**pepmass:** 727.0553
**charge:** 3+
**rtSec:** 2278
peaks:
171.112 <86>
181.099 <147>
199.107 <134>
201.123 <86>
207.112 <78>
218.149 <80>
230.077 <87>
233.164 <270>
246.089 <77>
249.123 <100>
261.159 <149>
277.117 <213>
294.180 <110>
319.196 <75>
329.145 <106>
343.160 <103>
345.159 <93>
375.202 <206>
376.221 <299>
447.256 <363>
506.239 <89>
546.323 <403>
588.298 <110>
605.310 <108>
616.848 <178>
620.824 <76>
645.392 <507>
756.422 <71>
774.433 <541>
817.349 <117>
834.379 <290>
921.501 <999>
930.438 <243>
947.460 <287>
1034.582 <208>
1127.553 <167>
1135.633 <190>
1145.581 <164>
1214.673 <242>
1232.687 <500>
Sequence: LFNMVNDLPTIFEVVAGTAK
Reliability: 99%
Alternative assignments: none
Modifications: none
Molecular formula: C100H159N23O29S
Intensity explained: 95%
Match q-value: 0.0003
Neutral mass: 2178.144 Da
Order not fixed by the main ion series: L1-F2, N6-D7, A19-K20
Peak labels: 218.149 (y2) | 319.196 (y3) | 376.221 (y4) | 447.256 (y5) | 546.323 (y6) | 645.392 (y7) | 774.433 (y8) | 921.501 (y9) | 1034.582 (y10) | 1135.633 (y11) | 1232.687 (y12) | 616.848 (y12^2) | 261.159 (b2) | 375.202 (b3) | 506.239 (b4) | 605.310 (b5) | 834.379 (b7) | 947.460 (b8) | 201.123 (y2-NH3) | 756.422 (y8-H2O) | 1214.673 (y12-H2O) | 817.349 (b7-NH3) | 930.438 (b8-NH3) | 1127.553 (b10-H2O) | 233.164 (a2) | 171.112 (VA internal) | 181.099 (PT-H2O internal) | 199.107 (PT internal) | 230.077 (ND internal) | 246.089 (NM internal) | 249.123 (FE-CO internal) | 277.117 (FE internal) | 329.145 (VND internal) | 343.160 (NDL internal) | 345.159 (NMV internal) | 588.298 (PTIFE internal)

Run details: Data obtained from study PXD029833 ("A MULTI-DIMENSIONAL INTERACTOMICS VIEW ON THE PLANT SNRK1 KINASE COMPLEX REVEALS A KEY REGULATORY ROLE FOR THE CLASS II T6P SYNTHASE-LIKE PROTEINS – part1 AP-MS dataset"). Derived from Arabidopsis thaliana. Peptides were produced with trypsin as the protease.